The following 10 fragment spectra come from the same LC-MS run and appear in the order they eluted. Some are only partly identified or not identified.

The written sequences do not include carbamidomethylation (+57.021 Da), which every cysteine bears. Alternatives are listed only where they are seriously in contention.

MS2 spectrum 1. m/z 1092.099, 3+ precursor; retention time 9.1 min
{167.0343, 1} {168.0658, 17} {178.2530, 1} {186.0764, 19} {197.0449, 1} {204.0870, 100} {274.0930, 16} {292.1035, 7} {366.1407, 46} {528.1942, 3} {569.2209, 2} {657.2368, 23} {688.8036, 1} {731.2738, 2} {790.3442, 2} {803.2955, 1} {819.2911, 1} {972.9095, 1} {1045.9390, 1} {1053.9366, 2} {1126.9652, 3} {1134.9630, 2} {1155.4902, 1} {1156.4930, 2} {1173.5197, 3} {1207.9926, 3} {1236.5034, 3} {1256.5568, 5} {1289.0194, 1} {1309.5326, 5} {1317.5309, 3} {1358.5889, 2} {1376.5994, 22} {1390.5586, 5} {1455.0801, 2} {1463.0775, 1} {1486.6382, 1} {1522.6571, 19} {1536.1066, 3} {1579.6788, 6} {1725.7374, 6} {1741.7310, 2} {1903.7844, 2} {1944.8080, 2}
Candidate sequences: unidentified

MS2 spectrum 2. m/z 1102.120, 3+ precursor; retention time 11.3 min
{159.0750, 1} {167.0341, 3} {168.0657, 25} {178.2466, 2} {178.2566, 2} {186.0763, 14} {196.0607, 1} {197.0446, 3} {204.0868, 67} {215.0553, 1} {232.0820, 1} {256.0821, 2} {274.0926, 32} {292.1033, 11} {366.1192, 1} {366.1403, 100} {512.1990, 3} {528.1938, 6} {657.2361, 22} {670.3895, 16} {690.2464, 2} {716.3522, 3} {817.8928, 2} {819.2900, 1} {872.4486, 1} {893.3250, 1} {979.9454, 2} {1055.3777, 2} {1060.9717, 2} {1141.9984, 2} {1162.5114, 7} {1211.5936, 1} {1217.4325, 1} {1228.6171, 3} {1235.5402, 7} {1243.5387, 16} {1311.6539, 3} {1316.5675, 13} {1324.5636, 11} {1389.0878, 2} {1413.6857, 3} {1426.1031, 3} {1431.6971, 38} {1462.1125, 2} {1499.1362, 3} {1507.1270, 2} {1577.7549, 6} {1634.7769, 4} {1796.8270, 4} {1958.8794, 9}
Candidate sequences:
1. ENISDPTSPLR with an N-glycan of about 2076 Da, composition not settled [good]
Interpreted peaks:
{159.0750, 1}[unassigned] {167.0341, 3}[unassigned] {168.0657, 25}[HexNAc-2H2O oxonium] {178.2466, 2}[unassigned] {178.2566, 2}[unassigned] {186.0763, 14}[HexNAc-H2O oxonium] {196.0607, 1}[unassigned] {197.0446, 3}[unassigned] {204.0868, 67}[HexNAc oxonium] {215.0553, 1}[unassigned] {232.0820, 1}[unassigned] {256.0821, 2}[unassigned] {274.0926, 32}[NeuAc-H2O oxonium] {292.1033, 11}[NeuAc oxonium] {366.1192, 1}[unassigned] {366.1403, 100}[HexHexNAc oxonium] {512.1990, 3}[unassigned] {528.1938, 6}[Hex2HexNAc oxonium] {657.2361, 22}[HexHexNAcNeuAc oxonium] {670.3895, 16}[y_6] {690.2464, 2}[unassigned] {716.3522, 3}[Y1++] {817.8928, 2}[Y2++] {819.2900, 1}[unassigned] {872.4486, 1}[y_8] {893.3250, 1}[unassigned] {979.9454, 2}[Y4++] {1055.3777, 2}[unassigned] {1060.9717, 2}[Y5++] {1141.9984, 2}[unassigned] {1162.5114, 7}[unassigned] {1211.5936, 1}[unassigned] {1217.4325, 1}[unassigned] {1228.6171, 3}[Y0] {1235.5402, 7}[unassigned] {1243.5387, 16}[unassigned] {1311.6539, 3}[unassigned] {1316.5675, 13}[unassigned] {1324.5636, 11}[unassigned] {1389.0878, 2}[unassigned] {1413.6857, 3}[unassigned] {1426.1031, 3}[unassigned] {1431.6971, 38}[Y1] {1462.1125, 2}[unassigned] {1499.1362, 3}[unassigned] {1507.1270, 2}[unassigned] {1577.7549, 6}[unassigned] {1634.7769, 4}[Y2] {1796.8270, 4}[Y3] {1958.8794, 9}[Y4]

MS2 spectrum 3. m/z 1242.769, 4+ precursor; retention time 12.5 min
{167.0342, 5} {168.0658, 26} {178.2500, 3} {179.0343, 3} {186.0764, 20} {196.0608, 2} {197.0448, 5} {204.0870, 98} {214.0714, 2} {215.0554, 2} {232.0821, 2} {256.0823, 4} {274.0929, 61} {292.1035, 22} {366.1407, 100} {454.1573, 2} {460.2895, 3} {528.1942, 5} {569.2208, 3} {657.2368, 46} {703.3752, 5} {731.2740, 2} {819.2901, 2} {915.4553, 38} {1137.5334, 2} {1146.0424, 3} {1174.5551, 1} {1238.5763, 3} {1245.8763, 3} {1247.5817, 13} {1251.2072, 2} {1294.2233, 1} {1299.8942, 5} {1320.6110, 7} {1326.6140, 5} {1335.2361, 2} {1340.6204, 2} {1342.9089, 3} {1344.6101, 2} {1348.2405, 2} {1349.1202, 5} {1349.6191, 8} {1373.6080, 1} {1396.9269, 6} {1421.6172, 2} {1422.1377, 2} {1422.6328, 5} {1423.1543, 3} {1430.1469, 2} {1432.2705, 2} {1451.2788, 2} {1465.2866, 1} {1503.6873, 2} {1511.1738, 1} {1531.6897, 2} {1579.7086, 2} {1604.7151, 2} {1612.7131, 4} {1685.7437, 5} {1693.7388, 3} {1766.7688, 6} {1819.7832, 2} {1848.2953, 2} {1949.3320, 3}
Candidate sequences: none found

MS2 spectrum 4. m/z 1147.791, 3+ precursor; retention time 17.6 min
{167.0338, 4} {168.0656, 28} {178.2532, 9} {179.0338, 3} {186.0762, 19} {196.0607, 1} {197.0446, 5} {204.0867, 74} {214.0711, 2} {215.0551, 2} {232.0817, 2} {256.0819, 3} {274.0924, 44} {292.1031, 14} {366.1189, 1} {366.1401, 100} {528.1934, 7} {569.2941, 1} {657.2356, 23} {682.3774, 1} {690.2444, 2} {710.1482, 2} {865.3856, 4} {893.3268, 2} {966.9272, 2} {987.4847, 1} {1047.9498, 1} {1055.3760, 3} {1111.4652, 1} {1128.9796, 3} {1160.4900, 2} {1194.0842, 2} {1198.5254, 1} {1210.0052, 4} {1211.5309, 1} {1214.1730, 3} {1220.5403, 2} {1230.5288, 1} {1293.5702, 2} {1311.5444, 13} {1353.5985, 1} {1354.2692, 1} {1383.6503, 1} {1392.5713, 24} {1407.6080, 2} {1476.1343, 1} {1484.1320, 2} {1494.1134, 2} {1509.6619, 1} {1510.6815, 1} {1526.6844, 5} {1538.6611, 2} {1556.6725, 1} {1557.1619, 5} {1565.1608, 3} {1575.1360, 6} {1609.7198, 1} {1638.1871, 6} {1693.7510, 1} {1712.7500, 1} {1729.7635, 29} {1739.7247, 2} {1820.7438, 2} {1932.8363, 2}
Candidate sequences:
1. YDFN(+1913.68)SSMLYSTAK selected as M+1 [good]
Molecular formula: C141H218N20O76S | Share of listed intensity explained: 73% | Species: Homo sapiens
Interpreted peaks:
{167.0338, 4}[unassigned] {168.0656, 28}[HexNAc-2H2O oxonium] {178.2532, 9}[unassigned] {179.0338, 3}[unassigned] {186.0762, 19}[HexNAc-H2O oxonium] {196.0607, 1}[unassigned] {197.0446, 5}[unassigned] {204.0867, 74}[HexNAc oxonium] {214.0711, 2}[unassigned] {215.0551, 2}[unassigned] {232.0817, 2}[unassigned] {256.0819, 3}[unassigned] {274.0924, 44}[NeuAc-H2O oxonium] {292.1031, 14}[NeuAc oxonium] {366.1189, 1}[unassigned] {366.1401, 100}[HexHexNAc oxonium] {528.1934, 7}[Hex2HexNAc oxonium] {569.2941, 1}[y_5] {657.2356, 23}[HexHexNAcNeuAc oxonium] {682.3774, 1}[y_6] {690.2444, 2}[unassigned] {710.1482, 2}[unassigned] {865.3856, 4}[Y1++] {893.3268, 2}[unassigned] {966.9272, 2}[Y2++] {987.4847, 1}[y_9] {1047.9498, 1}[Y3++] {1055.3760, 3}[unassigned] {1111.4652, 1}[unassigned] {1128.9796, 3}[Y4++] {1160.4900, 2}[unassigned] {1194.0842, 2}[unassigned] {1198.5254, 1}[unassigned] {1210.0052, 4}[Y5++] {1211.5309, 1}[unassigned] {1214.1730, 3}[unassigned] {1220.5403, 2}[unassigned] {1230.5288, 1}[unassigned] {1293.5702, 2}[unassigned] {1311.5444, 13}[unassigned] {1353.5985, 1}[unassigned] {1354.2692, 1}[unassigned] {1383.6503, 1}[unassigned] {1392.5713, 24}[unassigned] {1407.6080, 2}[unassigned] {1476.1343, 1}[unassigned] {1484.1320, 2}[unassigned] {1494.1134, 2}[unassigned] {1509.6619, 1}[unassigned] {1510.6815, 1}[unassigned] {1526.6844, 5}[Y0] {1538.6611, 2}[unassigned] {1556.6725, 1}[unassigned] {1557.1619, 5}[unassigned] {1565.1608, 3}[unassigned] {1575.1360, 6}[unassigned] {1609.7198, 1}[unassigned] {1638.1871, 6}[unassigned] {1693.7510, 1}[unassigned] {1712.7500, 1}[unassigned] {1729.7635, 29}[Y1] {1739.7247, 2}[unassigned] {1820.7438, 2}[unassigned] {1932.8363, 2}[Y2]

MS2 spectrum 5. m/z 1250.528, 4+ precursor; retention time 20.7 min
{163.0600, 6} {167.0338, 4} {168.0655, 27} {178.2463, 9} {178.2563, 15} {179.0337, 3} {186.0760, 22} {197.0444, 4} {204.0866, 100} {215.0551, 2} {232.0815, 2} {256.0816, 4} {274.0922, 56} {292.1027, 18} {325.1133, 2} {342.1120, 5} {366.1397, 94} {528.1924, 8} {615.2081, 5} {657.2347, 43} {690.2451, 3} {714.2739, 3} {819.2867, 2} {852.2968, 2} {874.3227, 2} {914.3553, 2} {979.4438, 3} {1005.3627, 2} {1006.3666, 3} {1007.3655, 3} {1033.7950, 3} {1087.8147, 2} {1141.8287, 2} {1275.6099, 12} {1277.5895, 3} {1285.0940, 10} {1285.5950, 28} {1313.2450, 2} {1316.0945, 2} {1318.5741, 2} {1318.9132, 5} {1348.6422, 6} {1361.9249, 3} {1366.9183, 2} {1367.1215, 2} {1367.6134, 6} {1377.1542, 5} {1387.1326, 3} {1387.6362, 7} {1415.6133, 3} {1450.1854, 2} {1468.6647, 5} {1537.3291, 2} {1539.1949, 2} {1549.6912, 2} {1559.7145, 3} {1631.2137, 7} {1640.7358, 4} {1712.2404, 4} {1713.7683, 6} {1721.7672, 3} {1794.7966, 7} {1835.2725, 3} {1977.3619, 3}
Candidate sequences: no confident match

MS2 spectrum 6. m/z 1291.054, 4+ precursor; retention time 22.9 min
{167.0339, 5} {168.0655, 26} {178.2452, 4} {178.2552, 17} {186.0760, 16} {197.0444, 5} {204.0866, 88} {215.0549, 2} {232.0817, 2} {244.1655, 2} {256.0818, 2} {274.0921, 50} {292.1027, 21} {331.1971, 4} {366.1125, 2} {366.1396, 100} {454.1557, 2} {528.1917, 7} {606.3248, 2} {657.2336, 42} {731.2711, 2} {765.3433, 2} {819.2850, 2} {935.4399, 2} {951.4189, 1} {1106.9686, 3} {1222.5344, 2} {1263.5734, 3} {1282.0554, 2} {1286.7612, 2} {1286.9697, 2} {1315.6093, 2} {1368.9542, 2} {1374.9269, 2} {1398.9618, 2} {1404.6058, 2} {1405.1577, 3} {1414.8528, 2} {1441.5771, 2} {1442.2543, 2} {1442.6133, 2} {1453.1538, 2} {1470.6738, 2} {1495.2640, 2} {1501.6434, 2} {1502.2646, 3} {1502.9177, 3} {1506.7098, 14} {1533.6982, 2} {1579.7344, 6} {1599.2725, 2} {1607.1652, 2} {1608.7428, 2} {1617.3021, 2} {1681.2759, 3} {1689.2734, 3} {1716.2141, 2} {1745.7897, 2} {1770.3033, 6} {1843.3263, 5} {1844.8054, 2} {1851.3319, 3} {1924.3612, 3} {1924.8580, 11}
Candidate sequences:
1. LPTQN(+2350.83)ITFQTESSVAEQEAEFQSPK selected as M+1 [good]
Molecular formula: C212H335N37O110 | Share of listed intensity explained: 76% | Species: Homo sapiens
Interpreted peaks:
{167.0339, 5}[unassigned] {168.0655, 26}[HexNAc-2H2O oxonium] {178.2452, 4}[unassigned] {178.2552, 17}[unassigned] {186.0760, 16}[HexNAc-H2O oxonium] {197.0444, 5}[unassigned] {204.0866, 88}[HexNAc oxonium] {215.0549, 2}[unassigned] {232.0817, 2}[unassigned] {244.1655, 2}[y_2] {256.0818, 2}[unassigned] {274.0921, 50}[NeuAc-H2O oxonium] {292.1027, 21}[NeuAc oxonium] {331.1971, 4}[y_3] {366.1125, 2}[unassigned] {366.1396, 100}[HexHexNAc oxonium] {454.1557, 2}[unassigned] {528.1917, 7}[Hex2HexNAc oxonium] {606.3248, 2}[y_5] {657.2336, 42}[HexHexNAcNeuAc oxonium] {731.2711, 2}[unassigned] {765.3433, 2}[unassigned] {819.2850, 2}[unassigned] {935.4399, 2}[y_8] {951.4189, 1}[unassigned] {1106.9686, 3}[unassigned] {1222.5344, 2}[unassigned] {1263.5734, 3}[y_11] {1282.0554, 2}[unassigned] {1286.7612, 2}[unassigned] {1286.9697, 2}[unassigned] {1315.6093, 2}[unassigned] {1368.9542, 2}[unassigned] {1374.9269, 2}[unassigned] {1398.9618, 2}[unassigned] {1404.6058, 2}[unassigned] {1405.1577, 3}[unassigned] {1414.8528, 2}[unassigned] {1441.5771, 2}[unassigned] {1442.2543, 2}[unassigned] {1442.6133, 2}[unassigned] {1453.1538, 2}[unassigned] {1470.6738, 2}[unassigned] {1495.2640, 2}[unassigned] {1501.6434, 2}[unassigned] {1502.2646, 3}[unassigned] {1502.9177, 3}[unassigned] {1506.7098, 14}[Y1++] {1533.6982, 2}[unassigned] {1579.7344, 6}[Y1+Fuc++] {1599.2725, 2}[unassigned] {1607.1652, 2}[unassigned] {1608.7428, 2}[unassigned] {1617.3021, 2}[unassigned] {1681.2759, 3}[Y2+Fuc++] {1689.2734, 3}[Y3++] {1716.2141, 2}[unassigned] {1745.7897, 2}[unassigned] {1770.3033, 6}[Y4++] {1843.3263, 5}[unassigned] {1844.8054, 2}[unassigned] {1851.3319, 3}[Y5++] {1924.3612, 3}[unassigned] {1924.8580, 11}[unassigned]

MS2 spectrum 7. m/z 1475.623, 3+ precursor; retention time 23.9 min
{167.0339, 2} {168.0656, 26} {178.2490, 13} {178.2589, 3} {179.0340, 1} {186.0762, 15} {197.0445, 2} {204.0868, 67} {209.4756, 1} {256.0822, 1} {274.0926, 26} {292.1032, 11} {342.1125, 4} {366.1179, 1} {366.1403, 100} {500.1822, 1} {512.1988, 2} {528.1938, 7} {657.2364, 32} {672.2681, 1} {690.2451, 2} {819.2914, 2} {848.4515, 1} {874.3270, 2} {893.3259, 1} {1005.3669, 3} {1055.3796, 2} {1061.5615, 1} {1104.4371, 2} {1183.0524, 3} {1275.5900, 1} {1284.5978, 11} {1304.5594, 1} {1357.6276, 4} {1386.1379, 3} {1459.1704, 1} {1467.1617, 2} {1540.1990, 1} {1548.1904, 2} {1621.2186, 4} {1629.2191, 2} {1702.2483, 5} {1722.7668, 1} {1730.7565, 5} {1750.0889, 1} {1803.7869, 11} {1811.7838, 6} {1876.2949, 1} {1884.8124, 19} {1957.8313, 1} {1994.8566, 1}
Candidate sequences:
1. STGKPTLYN(+2059.73)VSLVMSDTAGTCY [good]
Molecular formula: C180H290N30O93S2 | Share of listed intensity explained: 79% | Species: Homo sapiens
Interpreted peaks:
{167.0339, 2}[unassigned] {168.0656, 26}[HexNAc-2H2O oxonium] {178.2490, 13}[unassigned] {178.2589, 3}[unassigned] {179.0340, 1}[unassigned] {186.0762, 15}[HexNAc-H2O oxonium] {197.0445, 2}[unassigned] {204.0868, 67}[HexNAc oxonium] {209.4756, 1}[unassigned] {256.0822, 1}[unassigned] {274.0926, 26}[NeuAc-H2O oxonium] {292.1032, 11}[NeuAc oxonium] {342.1125, 4}[y_2] {366.1179, 1}[unassigned] {366.1403, 100}[HexHexNAc oxonium] {500.1822, 1}[y_4] {512.1988, 2}[HexHexNAcFuc oxonium] {528.1938, 7}[Hex2HexNAc oxonium] {657.2364, 32}[HexHexNAcNeuAc oxonium] {672.2681, 1}[y_6] {690.2451, 2}[unassigned] {819.2914, 2}[unassigned] {848.4515, 1}[b_8] {874.3270, 2}[y_8] {893.3259, 1}[unassigned] {1005.3669, 3}[y_9] {1055.3796, 2}[unassigned] {1061.5615, 1}[b_10] {1104.4371, 2}[y_10] {1183.0524, 3}[Y0++] {1275.5900, 1}[unassigned] {1284.5978, 11}[Y1++] {1304.5594, 1}[y_12] {1357.6276, 4}[Y1+Fuc++] {1386.1379, 3}[Y2++] {1459.1704, 1}[Y2+Fuc++] {1467.1617, 2}[Y3++] {1540.1990, 1}[unassigned] {1548.1904, 2}[Y4++] {1621.2186, 4}[unassigned] {1629.2191, 2}[Y5++] {1702.2483, 5}[unassigned] {1722.7668, 1}[unassigned] {1730.7565, 5}[unassigned] {1750.0889, 1}[unassigned] {1803.7869, 11}[unassigned] {1811.7838, 6}[unassigned] {1876.2949, 1}[unassigned] {1884.8124, 19}[unassigned] {1957.8313, 1}[unassigned] {1994.8566, 1}[unassigned]

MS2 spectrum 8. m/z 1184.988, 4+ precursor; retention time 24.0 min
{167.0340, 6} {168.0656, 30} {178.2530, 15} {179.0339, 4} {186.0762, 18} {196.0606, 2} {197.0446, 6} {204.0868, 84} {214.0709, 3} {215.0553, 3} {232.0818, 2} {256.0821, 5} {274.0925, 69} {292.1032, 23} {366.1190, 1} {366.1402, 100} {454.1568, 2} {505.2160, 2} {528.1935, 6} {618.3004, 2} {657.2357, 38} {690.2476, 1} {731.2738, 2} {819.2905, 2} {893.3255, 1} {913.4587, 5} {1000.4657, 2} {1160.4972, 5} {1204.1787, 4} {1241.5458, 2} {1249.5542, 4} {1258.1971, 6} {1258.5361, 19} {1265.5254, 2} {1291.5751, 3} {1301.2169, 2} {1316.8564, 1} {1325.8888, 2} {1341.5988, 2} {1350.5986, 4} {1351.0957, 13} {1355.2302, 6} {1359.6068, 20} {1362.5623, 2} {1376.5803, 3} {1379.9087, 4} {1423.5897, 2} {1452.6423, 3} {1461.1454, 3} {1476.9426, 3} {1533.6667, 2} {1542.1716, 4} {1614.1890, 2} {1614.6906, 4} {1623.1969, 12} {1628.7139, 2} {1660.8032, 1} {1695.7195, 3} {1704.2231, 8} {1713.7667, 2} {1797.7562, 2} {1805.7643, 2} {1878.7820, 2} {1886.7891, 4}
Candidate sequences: unidentified

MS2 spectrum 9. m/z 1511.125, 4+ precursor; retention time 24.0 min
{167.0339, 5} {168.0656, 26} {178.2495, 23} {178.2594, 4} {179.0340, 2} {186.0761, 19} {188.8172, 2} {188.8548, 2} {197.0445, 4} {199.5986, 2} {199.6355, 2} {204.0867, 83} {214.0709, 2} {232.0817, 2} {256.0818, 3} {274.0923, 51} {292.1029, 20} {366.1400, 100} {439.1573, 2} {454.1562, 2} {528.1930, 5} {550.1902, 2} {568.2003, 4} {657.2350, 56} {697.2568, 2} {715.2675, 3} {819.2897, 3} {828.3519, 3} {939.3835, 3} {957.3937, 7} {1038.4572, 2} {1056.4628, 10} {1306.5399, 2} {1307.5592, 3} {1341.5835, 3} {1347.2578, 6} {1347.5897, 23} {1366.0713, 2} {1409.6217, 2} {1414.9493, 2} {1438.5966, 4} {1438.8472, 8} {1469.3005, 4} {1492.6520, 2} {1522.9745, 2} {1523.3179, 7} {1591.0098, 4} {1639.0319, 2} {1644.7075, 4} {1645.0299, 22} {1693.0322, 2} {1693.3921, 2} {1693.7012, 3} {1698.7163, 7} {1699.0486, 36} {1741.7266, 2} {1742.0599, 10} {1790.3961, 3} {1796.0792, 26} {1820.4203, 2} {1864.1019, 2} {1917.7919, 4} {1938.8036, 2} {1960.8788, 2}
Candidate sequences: none found

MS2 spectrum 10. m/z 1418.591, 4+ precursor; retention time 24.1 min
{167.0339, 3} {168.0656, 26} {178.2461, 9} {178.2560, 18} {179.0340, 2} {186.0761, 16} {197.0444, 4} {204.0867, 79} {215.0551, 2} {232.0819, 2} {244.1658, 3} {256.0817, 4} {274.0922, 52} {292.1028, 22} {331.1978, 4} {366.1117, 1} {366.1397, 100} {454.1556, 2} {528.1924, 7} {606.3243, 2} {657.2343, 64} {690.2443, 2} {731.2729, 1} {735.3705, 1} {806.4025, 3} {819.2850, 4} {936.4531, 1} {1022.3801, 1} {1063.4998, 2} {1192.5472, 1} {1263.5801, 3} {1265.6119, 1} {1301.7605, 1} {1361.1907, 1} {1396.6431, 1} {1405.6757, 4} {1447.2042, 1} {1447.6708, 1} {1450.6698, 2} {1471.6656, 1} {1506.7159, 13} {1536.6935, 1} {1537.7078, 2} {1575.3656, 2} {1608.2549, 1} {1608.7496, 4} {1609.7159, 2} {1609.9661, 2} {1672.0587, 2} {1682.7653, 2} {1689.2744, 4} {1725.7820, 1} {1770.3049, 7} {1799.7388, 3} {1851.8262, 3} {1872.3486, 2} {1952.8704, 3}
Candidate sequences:
1. LPTQN(+2861.00)ITFQTESSVAEQEAEFQSPK selected as M+1 [good]
Molecular formula: C231H365N39O124 | Share of listed intensity explained: 81% | Species: Homo sapiens
Interpreted peaks:
{167.0339, 3}[unassigned] {168.0656, 26}[HexNAc-2H2O oxonium] {178.2461, 9}[unassigned] {178.2560, 18}[unassigned] {179.0340, 2}[unassigned] {186.0761, 16}[HexNAc-H2O oxonium] {197.0444, 4}[unassigned] {204.0867, 79}[HexNAc oxonium] {215.0551, 2}[unassigned] {232.0819, 2}[unassigned] {244.1658, 3}[y_2] {256.0817, 4}[unassigned] {274.0922, 52}[NeuAc-H2O oxonium] {292.1028, 22}[NeuAc oxonium] {331.1978, 4}[y_3] {366.1117, 1}[unassigned] {366.1397, 100}[HexHexNAc oxonium] {454.1556, 2}[unassigned] {528.1924, 7}[Hex2HexNAc oxonium] {606.3243, 2}[y_5] {657.2343, 64}[HexHexNAcNeuAc oxonium] {690.2443, 2}[unassigned] {731.2729, 1}[unassigned] {735.3705, 1}[y_6] {806.4025, 3}[y_7] {819.2850, 4}[unassigned] {936.4531, 1}[unassigned] {1022.3801, 1}[unassigned] {1063.4998, 2}[y_9] {1192.5472, 1}[y_10] {1263.5801, 3}[y_11] {1265.6119, 1}[unassigned] {1301.7605, 1}[unassigned] {1361.1907, 1}[unassigned] {1396.6431, 1}[unassigned] {1405.6757, 4}[unassigned] {1447.2042, 1}[unassigned] {1447.6708, 1}[unassigned] {1450.6698, 2}[unassigned] {1471.6656, 1}[unassigned] {1506.7159, 13}[Y1++] {1536.6935, 1}[unassigned] {1537.7078, 2}[unassigned] {1575.3656, 2}[unassigned] {1608.2549, 1}[Y2++] {1608.7496, 4}[Y2++ M+1] {1609.7159, 2}[unassigned] {1609.9661, 2}[unassigned] {1672.0587, 2}[unassigned] {1682.7653, 2}[unassigned] {1689.2744, 4}[Y3++] {1725.7820, 1}[unassigned] {1770.3049, 7}[Y4++] {1799.7388, 3}[unassigned] {1851.8262, 3}[unassigned] {1872.3486, 2}[unassigned] {1952.8704, 3}[unassigned]

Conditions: Source organism: Homo sapiens. Digested with trypsin. Instrument and fragmentation method: Orbitrap Fusion Lumos, HCD.